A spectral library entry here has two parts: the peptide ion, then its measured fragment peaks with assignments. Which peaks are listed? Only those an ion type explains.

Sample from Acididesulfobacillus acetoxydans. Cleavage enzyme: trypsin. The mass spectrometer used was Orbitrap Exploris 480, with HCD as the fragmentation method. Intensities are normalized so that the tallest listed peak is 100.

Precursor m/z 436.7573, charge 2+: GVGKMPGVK
129.10	100	a2
130.09	12	y1-NH3
147.11	22	y1
157.10	14	b2
186.12	15	a3
246.18	5	y2
266.15	4	y5²⁺
358.71	18	y7²⁺
400.26	35	y4
408.25	9	y8²⁺
473.26	5	b5
531.30	20	y5
570.31	9	b6
627.33	7	b7
659.40	4	y6
716.42	59	y7
726.40	4	b8
Confidence: 99%

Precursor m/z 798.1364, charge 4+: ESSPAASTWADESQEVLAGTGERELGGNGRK
102.06	10	a1
159.09	23	immonium W
199.07	10	b2-H2O
217.08	6	b2
240.14	7	int PAA
286.10	12	b3-H2O
383.16	12	b4-H2O
454.20	24	b5-H2O
525.23	17	b6-H2O
543.24	12	b6
586.81	10	y11²⁺
612.26	6	b7-H2O
637.33	15	y12²⁺
665.85	78	y13²⁺
701.37	90	y14²⁺
713.31	7	b8-H2O
731.33	6	b8
757.91	100	y15²⁺
807.44	62	y16²⁺
820.41	11	y23³⁺
871.97	57	y17²⁺
927.49	8	y18-NH3²⁺
935.99	27	y18²⁺
962.81	20	y28³⁺
971.00	7	y19-NH3²⁺
979.51	37	y19²⁺
1044.04	15	y20²⁺
1093.04	8	y21-NH3²⁺
1101.55	41	y21²⁺
1128.55	7	y22-NH3²⁺
1137.07	41	y22²⁺
1230.11	10	y23²⁺
Confidence: 99%

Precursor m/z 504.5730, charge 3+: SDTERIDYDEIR
136.08	75	immonium Y
175.07	20	a2
175.12	32	y1
203.07	17	b2
288.20	26	y2
417.25	16	y3
532.27	19	y4
540.28	12	y8²⁺
604.80	25	y9²⁺
655.33	100	y10²⁺
695.34	18	y5
703.84	17	y11-H2O²⁺
712.84	35	y11²⁺
Confidence: 99%